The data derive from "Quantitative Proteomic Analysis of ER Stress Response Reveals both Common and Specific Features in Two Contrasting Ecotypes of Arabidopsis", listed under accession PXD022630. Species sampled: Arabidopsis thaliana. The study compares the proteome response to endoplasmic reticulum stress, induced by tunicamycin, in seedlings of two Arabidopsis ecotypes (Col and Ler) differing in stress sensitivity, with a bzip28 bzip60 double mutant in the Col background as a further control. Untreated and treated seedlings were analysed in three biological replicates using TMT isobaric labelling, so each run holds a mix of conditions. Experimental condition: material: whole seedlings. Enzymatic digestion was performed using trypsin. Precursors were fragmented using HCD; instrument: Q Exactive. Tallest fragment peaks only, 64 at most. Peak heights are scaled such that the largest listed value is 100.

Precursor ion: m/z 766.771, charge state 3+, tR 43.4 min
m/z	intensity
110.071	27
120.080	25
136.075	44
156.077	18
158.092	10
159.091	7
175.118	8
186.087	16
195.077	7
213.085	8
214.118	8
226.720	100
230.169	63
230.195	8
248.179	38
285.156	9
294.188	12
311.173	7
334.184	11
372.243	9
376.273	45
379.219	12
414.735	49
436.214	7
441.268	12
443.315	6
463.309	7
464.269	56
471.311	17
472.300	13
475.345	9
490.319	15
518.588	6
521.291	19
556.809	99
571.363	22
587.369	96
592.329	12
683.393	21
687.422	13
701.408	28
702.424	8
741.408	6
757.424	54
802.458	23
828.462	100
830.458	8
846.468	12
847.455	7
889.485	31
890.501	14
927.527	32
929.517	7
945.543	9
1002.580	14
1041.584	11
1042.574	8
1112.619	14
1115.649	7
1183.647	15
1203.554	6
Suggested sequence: (+229.16)-ELVADAVNAAILSTNPNK(+229.16) (confidence 99%)
Modified residues: a TMT 6/10/11-plex tag on the N-terminus and a TMT 6/10/11-plex tag on K18 | Chemical formula: C95[13C]8H174N24[15N]2O32 | Monoisotopic mass: 2297.2997 Da | Explained intensity: 47% | Bonds covered: 15 of 17 | Neutral mass: 2297.291 Da
Interpreted peaks: 230.169 tag ion; 285.156 internal AVN; 294.188 y3 2+; 376.273 y1; 472.300 b2; 490.319 y2; 571.363 b3; 587.369 y3; 683.393 y4-H2O; 701.408 y4; 757.424 b5; 802.458 y5; 828.462 b6; 889.485 y6; 890.501 y6 isotope; 927.527 b7; 1002.580 y7; 1041.584 b8; 1042.574 b8 isotope; 1112.619 b9; 1115.649 y8; 1183.647 b10